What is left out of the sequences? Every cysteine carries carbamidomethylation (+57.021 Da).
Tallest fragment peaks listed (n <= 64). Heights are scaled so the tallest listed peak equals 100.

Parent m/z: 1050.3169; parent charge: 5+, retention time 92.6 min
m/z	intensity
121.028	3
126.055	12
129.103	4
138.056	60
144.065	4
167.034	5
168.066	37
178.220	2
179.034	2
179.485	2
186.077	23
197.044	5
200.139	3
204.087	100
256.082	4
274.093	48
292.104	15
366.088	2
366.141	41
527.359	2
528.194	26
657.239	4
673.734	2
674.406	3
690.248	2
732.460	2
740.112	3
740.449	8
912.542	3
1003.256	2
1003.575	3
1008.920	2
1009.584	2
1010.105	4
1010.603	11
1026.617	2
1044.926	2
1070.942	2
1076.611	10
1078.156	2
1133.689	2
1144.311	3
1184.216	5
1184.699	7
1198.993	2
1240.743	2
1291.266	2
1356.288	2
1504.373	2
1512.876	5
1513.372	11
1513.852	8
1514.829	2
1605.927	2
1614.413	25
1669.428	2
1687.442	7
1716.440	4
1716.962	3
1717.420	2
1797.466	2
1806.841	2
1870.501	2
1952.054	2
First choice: VTN[Glycan:HexNAc4Hex6Fuc1NeuAc1]ETLTLTFTVLQDIPVRDLKPAIVK selected as M+1, 90%
Formula: C223H373N39O103; Monoisotopic mass: 5245.5148 Da; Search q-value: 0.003; Protein: Alpha-2-macroglobulin (A2M, Q7SIH1); Position in protein: 1458-1484; Order not fixed by the main ion series: V1-E4, L8-T9, F10-Q14, D15-K22, P23-K27
Peak assignments: HexNAc oxonium 204.087 | HexNAc fragment oxonium 138.056 | NeuAc-H2O oxonium 274.093 | HexHexNAc oxonium 366.141 | HexNAc-2H2O oxonium 168.066 | Hex2HexNAc oxonium 528.194 | Y1²⁺ 1614.413 | HexNAc-H2O oxonium 186.077 | NeuAc oxonium 292.104 | Y0²⁺ 13C 1513.372 | Y1³⁺ 1076.611 | Y1+Fuc²⁺ 1687.442 | y21²⁺ 1184.216 | Y0²⁺ 1512.876 | HexHexNAcNeuAc oxonium 657.239 | y1-H2O 129.103 | HexNAc fragment oxonium 144.065 | Y2³⁺ 1144.311 | y23²⁺ 1291.266 | y22²⁺ 1240.743 | y13²⁺ 732.460 | y5 527.359 | Y0³⁺ 1008.920 | y18²⁺ 1026.617 | y20²⁺ 1133.689

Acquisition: organism=Mus musculus. Sample conditions: strain: MIN6; material: small extracellular vesicles from beta cells; treatment: pro-inflammatory cytokines. Proteolysis: trypsin. MS2 spectra: HCD, acquired on Orbitrap Fusion Lumos.